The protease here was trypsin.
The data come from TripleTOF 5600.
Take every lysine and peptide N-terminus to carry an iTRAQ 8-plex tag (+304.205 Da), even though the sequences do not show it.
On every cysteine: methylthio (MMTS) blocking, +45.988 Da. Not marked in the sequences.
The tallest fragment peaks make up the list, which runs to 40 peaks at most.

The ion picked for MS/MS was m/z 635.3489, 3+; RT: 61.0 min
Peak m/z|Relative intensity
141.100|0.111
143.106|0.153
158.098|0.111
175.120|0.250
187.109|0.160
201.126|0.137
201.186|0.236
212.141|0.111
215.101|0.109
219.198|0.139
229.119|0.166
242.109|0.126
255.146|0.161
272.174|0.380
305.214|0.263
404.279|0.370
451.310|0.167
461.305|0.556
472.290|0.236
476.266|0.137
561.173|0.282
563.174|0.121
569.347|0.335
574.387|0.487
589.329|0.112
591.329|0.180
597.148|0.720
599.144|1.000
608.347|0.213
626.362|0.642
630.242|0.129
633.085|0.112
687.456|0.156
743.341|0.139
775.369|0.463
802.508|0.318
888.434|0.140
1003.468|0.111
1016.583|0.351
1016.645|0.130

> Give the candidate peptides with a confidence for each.
VGILDVDLCGPSIPR - 99%

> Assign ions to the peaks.
175.120 = y1, 201.126 = int. SI, 229.119 = int. LD, 255.146 = y2-NH3, 272.174 = y2, 305.214 = tag ion, 404.279 = b1, 461.305 = b2, 472.290 = y4, 569.347 = y5, 574.387 = b3, 608.347 = y6-H2O, 626.362 = y6, 775.369 = y7, 802.508 = b5, 888.434 = y8, 1003.468 = y9, 1016.583 = b7

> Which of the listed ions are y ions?
y1, y2, y4, y5, y6, y7, y8 and y9.